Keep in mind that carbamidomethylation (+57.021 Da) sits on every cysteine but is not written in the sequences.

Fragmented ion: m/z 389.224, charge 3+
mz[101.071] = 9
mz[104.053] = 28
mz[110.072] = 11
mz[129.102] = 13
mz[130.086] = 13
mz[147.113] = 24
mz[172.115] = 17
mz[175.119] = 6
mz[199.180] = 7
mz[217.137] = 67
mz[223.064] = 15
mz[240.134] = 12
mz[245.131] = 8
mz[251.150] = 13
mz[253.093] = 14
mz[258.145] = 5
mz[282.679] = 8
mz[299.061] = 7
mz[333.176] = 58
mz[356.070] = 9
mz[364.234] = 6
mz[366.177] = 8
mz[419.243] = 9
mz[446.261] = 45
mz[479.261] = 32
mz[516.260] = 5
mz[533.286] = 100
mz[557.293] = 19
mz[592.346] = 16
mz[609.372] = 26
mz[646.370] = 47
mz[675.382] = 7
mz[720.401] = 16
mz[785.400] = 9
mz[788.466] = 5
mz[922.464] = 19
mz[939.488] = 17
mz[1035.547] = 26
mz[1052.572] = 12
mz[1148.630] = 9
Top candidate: LLHDLQIGEK (confidence 99%)
Formula: C52H88N14O16 | Calculated monoisotopic mass: 1164.6503 Da | Matched intensity: 52% | Bond coverage: 8 of 9 | Source protein: RNA-binding protein 25 (RBM25, P49756) | Protein positions: 146-155 | Organism: Homo sapiens | Neutral mass: 1164.650 Da
Assigned peaks:
- y3, 333.18
- y4, 446.26
- b4, 479.26
- y9-NH3, 1035.55
- y1, 147.11
- y5-NH3, 557.29
- y8-NH3, 922.46
- y8, 939.49
- b6, 720.40
- b5, 592.35
- HD internal, 253.09
- LH internal, 251.15
- y1-NH3, 130.09
- y1-H2O, 129.10
- y9, 1052.57
- b4(2+), 240.13
- imm. H, 110.07
- imm. Q, 101.07
- y7-NH3, 785.40
- LHD internal, 366.18
- a2, 199.18
- b3, 364.23
- y2-H2O, 258.15

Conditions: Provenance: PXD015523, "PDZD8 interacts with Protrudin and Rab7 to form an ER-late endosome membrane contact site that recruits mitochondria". The sample originates from Homo sapiens. The sample: strain: HCT116; material: cells; treatment: DSP crosslinking; extract: immunoprecipitation, on-bead tryptic digest. Digestion was done with trypsin. For these measurements the instrument was Q Exactive Plus. Where isotope peaks gave a fragment's charge, it was converted to its singly charged m/z.